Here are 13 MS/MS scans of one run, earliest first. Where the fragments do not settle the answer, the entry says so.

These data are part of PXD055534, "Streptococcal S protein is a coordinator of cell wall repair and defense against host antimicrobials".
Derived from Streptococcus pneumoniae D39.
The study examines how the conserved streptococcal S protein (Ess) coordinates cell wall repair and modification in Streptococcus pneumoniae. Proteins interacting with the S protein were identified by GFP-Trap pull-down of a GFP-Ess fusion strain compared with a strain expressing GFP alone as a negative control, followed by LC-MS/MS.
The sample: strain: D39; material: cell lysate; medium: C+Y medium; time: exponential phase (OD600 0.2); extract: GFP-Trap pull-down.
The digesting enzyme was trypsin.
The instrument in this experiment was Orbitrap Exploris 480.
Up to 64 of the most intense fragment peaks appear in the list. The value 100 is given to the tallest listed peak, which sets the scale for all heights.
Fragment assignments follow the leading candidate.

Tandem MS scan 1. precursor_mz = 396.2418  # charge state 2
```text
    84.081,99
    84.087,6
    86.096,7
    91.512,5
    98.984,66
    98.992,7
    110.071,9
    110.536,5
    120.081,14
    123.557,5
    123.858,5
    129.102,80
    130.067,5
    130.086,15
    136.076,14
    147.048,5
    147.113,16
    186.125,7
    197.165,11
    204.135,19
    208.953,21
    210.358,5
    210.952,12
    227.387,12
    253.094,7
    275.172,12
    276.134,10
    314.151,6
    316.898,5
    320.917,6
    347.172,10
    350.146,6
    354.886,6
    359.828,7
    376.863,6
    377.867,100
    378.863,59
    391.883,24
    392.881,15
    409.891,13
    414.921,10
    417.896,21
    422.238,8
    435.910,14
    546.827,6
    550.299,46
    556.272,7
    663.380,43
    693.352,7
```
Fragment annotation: y1 147.113, y2 204.135, y3 275.172, y4 422.238, y6 550.299, y7 663.380, y1-H2O 129.102, y1-NH3 130.086, y2-H2O 186.125, imm(K-NH3) 84.081, imm(L/I) 86.096, imm(F) 120.081
Putative peptide: KLGAFAGK (0.98)
Mass error: -1.4 ppm; Protein's organism: Streptococcus pneumoniae; Observed mass: 790.469 Da; Order not fixed by the main ion series: G3-A4

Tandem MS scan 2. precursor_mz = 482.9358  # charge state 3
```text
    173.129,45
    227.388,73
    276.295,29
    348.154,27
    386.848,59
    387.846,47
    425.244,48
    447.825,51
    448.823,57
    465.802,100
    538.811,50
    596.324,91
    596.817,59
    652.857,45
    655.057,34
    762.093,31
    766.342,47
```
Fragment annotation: y8^2 425.244, y10^2 538.811, y11^2 596.324, y12^2 652.857
Putative peptide: AAIDNIVGHGRPAR (0.90)
Mass error: +0.3 ppm; Protein's organism: Streptococcus pneumoniae; Observed mass: 1445.786 Da; Order not fixed by the main ion series: N5-I6, V7-R14

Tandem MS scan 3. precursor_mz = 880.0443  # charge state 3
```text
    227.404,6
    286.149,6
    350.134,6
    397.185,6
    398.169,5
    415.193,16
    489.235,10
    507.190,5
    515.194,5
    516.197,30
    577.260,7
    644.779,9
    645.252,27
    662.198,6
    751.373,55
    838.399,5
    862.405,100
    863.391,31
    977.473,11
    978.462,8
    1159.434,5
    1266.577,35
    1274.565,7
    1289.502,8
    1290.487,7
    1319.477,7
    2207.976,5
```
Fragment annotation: -
Putative peptide: no confident match
Observed mass: 2637.111 Da

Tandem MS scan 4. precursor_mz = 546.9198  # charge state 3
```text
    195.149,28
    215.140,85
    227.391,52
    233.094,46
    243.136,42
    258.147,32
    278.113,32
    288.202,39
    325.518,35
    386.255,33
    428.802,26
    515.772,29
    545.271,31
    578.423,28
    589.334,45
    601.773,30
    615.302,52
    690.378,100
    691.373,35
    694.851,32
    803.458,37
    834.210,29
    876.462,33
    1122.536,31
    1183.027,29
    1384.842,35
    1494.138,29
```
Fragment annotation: -
Putative peptide: no reliable match
Observed mass: 1637.738 Da

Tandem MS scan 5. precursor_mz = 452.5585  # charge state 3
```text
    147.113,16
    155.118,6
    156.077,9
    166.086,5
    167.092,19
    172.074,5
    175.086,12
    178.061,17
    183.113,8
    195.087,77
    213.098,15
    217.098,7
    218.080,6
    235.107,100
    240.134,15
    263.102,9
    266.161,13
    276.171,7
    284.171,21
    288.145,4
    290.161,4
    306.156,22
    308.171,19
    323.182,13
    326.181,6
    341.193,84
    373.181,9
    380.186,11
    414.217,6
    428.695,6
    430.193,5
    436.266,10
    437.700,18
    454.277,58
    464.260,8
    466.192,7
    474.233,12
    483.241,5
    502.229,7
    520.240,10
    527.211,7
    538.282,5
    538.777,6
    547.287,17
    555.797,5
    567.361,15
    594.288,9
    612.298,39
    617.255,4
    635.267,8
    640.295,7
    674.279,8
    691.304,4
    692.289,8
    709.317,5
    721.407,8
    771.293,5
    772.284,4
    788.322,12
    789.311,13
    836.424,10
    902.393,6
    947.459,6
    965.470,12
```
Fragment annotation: y1 147.113, y7 836.424, y9^2 547.287, y10^3 414.217, b2 263.102, b4 520.240, b5 635.267, y9-H2O^2 538.282, y9-NH3^2 538.777, b4-H2O 502.229, b5-H2O 617.255, a2 235.107
Putative peptide: DFEKDAFEARK (0.15); DFKEDAFEARK (0.10)
Observed mass: 1354.654 Da

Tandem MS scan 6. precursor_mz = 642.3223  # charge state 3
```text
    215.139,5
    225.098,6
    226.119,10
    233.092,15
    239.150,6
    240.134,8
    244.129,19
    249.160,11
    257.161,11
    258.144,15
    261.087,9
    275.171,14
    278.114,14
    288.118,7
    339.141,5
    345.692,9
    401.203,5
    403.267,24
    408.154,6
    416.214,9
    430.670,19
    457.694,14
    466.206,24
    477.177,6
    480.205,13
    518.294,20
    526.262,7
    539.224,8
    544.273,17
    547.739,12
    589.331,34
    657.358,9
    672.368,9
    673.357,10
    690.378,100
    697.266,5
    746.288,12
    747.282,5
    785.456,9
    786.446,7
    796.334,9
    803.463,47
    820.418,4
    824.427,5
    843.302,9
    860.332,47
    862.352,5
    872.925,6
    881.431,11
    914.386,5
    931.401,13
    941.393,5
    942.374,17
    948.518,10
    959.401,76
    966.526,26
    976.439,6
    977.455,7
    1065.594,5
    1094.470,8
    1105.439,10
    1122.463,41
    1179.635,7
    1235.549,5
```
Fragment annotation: y5 673.357, y6 786.446, y14^2 881.431, y14-NH3^2 872.925, b9-NH3 1122.463, b10-NH3 1235.549, a2 249.160
Putative peptide: YINDFEDKNIEFHLK (0.30); YNIDFEDKNIEFHLK (0.10)
Observed mass: 1923.945 Da

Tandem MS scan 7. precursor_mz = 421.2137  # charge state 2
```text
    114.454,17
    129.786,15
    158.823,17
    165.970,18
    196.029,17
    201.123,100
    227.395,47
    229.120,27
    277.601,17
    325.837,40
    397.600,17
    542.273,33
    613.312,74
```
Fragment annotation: y4 542.273, y5 613.312, b2 229.120, a2 201.123
Putative peptide: DLAFGYR (0.45)
Observed mass: 840.413 Da

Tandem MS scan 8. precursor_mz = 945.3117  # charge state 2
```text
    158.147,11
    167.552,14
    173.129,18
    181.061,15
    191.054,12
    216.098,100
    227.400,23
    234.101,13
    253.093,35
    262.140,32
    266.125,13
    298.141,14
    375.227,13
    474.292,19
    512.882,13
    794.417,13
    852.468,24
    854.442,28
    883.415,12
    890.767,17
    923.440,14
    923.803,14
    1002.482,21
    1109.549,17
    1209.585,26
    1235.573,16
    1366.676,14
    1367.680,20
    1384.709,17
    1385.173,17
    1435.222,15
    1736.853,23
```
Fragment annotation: -
Putative peptide: none found
Observed mass: 1888.609 Da

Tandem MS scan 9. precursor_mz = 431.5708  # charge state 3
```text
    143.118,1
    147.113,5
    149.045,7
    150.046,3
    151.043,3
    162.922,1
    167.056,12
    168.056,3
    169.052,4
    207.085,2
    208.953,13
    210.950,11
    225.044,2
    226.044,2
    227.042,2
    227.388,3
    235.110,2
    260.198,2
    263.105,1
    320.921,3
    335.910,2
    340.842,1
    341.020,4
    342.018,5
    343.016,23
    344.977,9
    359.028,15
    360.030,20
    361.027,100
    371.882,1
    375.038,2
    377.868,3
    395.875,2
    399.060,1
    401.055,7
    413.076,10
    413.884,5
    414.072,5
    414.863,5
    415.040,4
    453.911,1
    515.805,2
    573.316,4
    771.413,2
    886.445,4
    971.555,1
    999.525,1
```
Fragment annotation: y1 147.113, y2 260.198, y9^2 515.805, y10^2 573.316, b2 263.105, b8 886.445, a2 235.110
Putative peptide: FDEAGRIPFIK (0.70)
Observed mass: 1291.691 Da

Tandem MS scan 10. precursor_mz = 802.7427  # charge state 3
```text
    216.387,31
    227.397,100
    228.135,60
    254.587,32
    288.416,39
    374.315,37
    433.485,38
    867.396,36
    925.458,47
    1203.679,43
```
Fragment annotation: y11 1203.679, y16^2 925.458, b2 228.135
Putative peptide: VQIDTPEEYQGSVIQSLSERK (0.60)
Observed mass: 2405.206 Da

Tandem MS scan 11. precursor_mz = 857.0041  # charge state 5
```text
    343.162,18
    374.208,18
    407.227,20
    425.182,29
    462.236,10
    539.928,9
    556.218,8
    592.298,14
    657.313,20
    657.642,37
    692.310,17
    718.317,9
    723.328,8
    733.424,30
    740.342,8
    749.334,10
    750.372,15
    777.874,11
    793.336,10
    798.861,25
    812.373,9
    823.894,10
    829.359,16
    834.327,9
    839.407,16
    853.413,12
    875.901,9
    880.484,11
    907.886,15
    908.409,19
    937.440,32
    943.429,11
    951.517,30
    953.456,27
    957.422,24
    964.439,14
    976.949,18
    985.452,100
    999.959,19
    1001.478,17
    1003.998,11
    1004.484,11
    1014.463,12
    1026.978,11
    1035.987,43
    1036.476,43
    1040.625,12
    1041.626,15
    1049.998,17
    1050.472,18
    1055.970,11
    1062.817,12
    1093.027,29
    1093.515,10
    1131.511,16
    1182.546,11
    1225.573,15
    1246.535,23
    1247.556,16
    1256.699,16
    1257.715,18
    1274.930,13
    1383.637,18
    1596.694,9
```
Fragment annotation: y3 407.227, y5 592.298, y7 750.372, y10 1131.511, y11 1246.535, y12^2 692.310, y13^2 749.334, y14 1596.694, y14^2 798.861, y17^2 985.452, y17^3 657.313, y18^2 1035.987, b4 462.236, b6 740.342, b7 853.413, b17^2 999.959, y11-CH4SO 1182.546, y17-CH4SO^2 953.456, y17-NH3^2 976.949, y18-H2O^2 1026.978, b6-NH3 723.328, b15-H2O^2 875.901, internal-PYI 374.208, internal-YNF 425.182, internal-YNFM 556.218, y17^3 iso1 657.642
Putative peptide: AIYNFMLDEHGKEGYTEVITPYIVNHDSM[Oxidation]FGTGQYPK (0.90)
Mass error: -0.7 ppm; Protein's organism: Streptococcus pneumoniae; Observed mass: 4279.984 Da; Order not fixed by the main ion series: A1-N4, F5-M6, D8-E17, V18-I19, P21-I23, S28-F30, G31-T32, G33-Q34, Y35-K37

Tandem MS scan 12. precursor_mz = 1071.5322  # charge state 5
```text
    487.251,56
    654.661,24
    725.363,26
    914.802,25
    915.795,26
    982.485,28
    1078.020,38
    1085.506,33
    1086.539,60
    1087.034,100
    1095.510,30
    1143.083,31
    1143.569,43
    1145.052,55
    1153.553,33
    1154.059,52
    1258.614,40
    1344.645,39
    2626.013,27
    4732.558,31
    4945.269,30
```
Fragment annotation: -
Putative peptide: not identified
Observed mass: 5352.625 Da

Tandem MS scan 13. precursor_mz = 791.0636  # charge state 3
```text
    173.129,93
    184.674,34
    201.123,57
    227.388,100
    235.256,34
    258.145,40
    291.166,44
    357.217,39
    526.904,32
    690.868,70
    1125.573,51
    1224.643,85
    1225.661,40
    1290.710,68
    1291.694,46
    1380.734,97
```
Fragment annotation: -
Putative peptide: not identified
Observed mass: 2370.169 Da